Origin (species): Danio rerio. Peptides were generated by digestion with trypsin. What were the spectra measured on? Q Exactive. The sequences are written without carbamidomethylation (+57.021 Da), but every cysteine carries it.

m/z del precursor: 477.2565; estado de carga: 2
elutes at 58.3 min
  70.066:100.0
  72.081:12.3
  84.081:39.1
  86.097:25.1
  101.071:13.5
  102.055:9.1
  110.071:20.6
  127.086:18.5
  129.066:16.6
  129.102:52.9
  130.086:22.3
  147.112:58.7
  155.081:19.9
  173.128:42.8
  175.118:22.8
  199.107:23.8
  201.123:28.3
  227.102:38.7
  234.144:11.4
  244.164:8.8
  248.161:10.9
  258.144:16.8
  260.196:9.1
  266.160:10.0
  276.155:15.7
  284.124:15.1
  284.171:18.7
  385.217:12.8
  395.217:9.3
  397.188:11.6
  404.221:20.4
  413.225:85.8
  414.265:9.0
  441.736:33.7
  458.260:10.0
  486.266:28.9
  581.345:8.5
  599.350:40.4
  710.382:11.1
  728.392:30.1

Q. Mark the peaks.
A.
70.066 imm(P)
413.225 y7^2
147.112 y1
129.102 y1-H2O
599.350 y5
84.081 imm(K-NH3)
227.102 int PE
441.736 y8^2
728.392 y6
486.266 y4
86.097 imm(L/I)
199.107 int PE-CO
130.086 y1-NH3
110.071 imm(H)
404.221 y7-H2O^2
155.081 int GP
284.171 y2
127.086 int GP-CO
129.066 b2
284.124 int GPE
101.071 a2
385.217 y3
710.382 y6-H2O
266.160 y2-H2O
102.055 imm(E)

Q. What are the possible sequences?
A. AGPEITTHK
Posterior probability: 99%

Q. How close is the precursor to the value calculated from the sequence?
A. Theoretical m/z 477.2562; mass error +0.7 ppm.

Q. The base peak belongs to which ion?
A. The ion observed at m/z 70.066 is imm(P). It represents the immonium ion of proline.